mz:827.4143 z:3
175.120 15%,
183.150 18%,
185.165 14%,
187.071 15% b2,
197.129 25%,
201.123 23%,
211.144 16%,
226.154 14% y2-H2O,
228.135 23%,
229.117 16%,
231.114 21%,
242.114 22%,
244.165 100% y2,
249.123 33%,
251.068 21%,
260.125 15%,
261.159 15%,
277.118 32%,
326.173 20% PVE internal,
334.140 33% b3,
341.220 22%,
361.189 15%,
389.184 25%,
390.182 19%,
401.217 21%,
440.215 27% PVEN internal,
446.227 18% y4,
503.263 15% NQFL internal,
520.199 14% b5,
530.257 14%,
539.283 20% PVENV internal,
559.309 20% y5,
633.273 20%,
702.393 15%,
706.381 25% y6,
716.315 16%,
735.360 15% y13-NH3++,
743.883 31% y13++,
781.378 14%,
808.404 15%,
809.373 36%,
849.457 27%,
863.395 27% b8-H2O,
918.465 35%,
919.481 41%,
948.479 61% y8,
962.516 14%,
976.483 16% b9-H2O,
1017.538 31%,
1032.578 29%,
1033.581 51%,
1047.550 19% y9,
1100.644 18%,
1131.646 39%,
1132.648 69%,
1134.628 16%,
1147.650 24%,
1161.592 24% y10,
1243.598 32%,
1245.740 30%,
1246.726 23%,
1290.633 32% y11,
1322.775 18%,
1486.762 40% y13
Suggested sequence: DAFEGLFTIPVENVNQFLSDPK
Probability correct: 99%
Modifications: none | Molecular formula: C114H170N26O36 | Mass error: -2.4 ppm | Intensity explained: 36% | Bonds covered: 12 of 21 | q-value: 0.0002 | Neutral mass: 2479.221 Da | Stretches of unproven order: D1-A2, E4-G5, L6-I9, P10-V11, N15-Q16, S19-D20, P21-K22

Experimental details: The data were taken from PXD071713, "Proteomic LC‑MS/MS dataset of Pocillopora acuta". Sample: Pocillopora acuta. The sample: material: whole larvae (pool of 10); time: stage 4 settler. Protease: trypsin. Peptides were fragmented with HCD and the spectra were recorded on Q Exactive HF.